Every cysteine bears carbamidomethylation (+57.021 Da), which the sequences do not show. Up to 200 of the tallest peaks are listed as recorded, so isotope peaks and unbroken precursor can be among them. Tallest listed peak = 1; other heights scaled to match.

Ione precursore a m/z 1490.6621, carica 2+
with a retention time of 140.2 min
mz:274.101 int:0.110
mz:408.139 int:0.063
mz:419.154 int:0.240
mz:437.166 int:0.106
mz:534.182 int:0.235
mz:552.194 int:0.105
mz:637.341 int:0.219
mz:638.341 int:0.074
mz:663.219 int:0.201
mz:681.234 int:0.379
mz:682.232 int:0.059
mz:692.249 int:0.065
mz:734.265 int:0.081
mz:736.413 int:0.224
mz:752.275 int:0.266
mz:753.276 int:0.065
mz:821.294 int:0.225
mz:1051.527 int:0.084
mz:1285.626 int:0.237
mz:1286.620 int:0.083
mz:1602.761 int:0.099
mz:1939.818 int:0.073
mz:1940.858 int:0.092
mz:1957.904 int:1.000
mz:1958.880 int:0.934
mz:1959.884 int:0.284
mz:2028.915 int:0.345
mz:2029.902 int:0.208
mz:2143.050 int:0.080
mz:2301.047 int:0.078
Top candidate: (+42.01)-SGSYDEASLAPEETTDSFWEVGNYKR
ID confidence: very likely
Molecular formula: C130H186N32O49
Mass error: +1.7 ppm
Share of listed intensity explained: 76%
Backbone bonds with an ion: 12 of 25
From protein: Protein kinase C and casein kinase substrate in neurons protein 1 (PACSIN1, G7MRS0)
Location: 2-27
Precursor neutral mass: 2979.310 Da
Order taken from the database: S1-S3, S8-L9, P11-E13, T14-D16, S17-F18, W19-E20, G22-R26
Fragment assignments: 637.341: y5 | 736.413: y6 | 1051.527: y8 | 1285.626: y10 | 1602.761: y13 | 1957.904: y16 | 2028.915: y17 | 274.101: b3 | 437.166: b4 | 552.194: b5 | 681.234: b6 | 752.275: b7 | 1940.858: y16-NH3 | 419.154: b4-H2O | 534.182: b5-H2O | 663.219: b6-H2O | 734.265: b7-H2O | 821.294: b8-H2O | 408.139: YDE internal | 638.341: y5 13C | 682.232: b6 13C | 753.276: b7 13C | 1286.620: y10 13C | 2029.902: y17 13C

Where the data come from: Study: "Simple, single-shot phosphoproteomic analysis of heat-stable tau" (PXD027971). Species listed for the study: Macaca mulatta and Rattus norvegicus. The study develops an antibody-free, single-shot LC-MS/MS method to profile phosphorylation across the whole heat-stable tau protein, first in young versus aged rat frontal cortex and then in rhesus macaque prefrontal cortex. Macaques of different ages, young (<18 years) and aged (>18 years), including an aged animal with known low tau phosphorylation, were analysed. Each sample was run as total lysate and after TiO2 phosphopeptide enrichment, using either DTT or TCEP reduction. Recorded for this sample: material: dorsolateral prefrontal cortex; time: 19.5 years of age; age group: aged, low tau phosphorylation; extract: heat-stable fraction, total lysate (unenriched). Proteins were cut into peptides with trypsin. The measurements were made on Q Exactive.